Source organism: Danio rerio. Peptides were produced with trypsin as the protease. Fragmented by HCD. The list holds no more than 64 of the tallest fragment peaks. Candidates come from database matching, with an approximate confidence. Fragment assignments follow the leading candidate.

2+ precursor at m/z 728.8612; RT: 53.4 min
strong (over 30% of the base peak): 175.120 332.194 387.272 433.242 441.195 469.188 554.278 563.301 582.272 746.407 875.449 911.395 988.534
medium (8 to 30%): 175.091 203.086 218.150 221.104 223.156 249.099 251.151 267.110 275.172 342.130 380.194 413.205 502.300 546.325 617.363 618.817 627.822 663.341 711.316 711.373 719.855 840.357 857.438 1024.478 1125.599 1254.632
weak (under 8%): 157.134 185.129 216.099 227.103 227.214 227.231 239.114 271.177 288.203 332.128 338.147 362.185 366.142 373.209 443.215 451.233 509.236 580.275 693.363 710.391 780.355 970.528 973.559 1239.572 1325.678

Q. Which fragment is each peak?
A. 157.134 internal AL-CO | 175.091 a2 | 185.129 internal AL | 203.086 b2 | 216.099 internal TGG | 218.150 y2 | 223.156 internal HL-CO | 239.114 internal EH-CO | 249.099 internal EH-H2O | 251.151 internal HL | 267.110 internal EH | 275.172 y3 | 332.128 b3 | 332.194 y4 | 338.147 internal AEH | 362.185 internal EHL-H2O | 380.194 internal EHL | 433.242 y5 | 441.195 a4 | 443.215 internal LEEA | 451.233 internal AEHL | 469.188 b4 | 509.236 internal EHLE | 546.325 y6 | 554.278 a5 | 563.301 y11^2 | 582.272 b5 | 617.363 y7 | 618.817 y12-H2O^2 | 627.822 y12^2 | 663.341 y13^2 | 711.316 b6 | 719.855 precursor-H2O^2 | 746.407 y8 | 840.357 b7 | 857.438 y9-H2O | 875.449 y9 | 911.395 b8 | 970.528 y10-H2O | 988.534 y10 | 1024.478 b9 | 1125.599 y11 | 1239.572 b12 | 1254.632 y12 | 1325.678 y13

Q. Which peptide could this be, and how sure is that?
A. MAEHLEEALTGGAK, 99%

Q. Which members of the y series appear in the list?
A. y2, y3, y4, y5, y6, y7, y8, y9, y10, y11, y12 and y13.

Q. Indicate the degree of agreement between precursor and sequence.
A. Calculated m/z 728.8587 implies an error of +3.5 ppm.

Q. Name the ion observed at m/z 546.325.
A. m/z 546.325 is labelled y6, which refers to the last 6 residues (LTGGAK), charge 1+.

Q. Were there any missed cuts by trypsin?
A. No, none.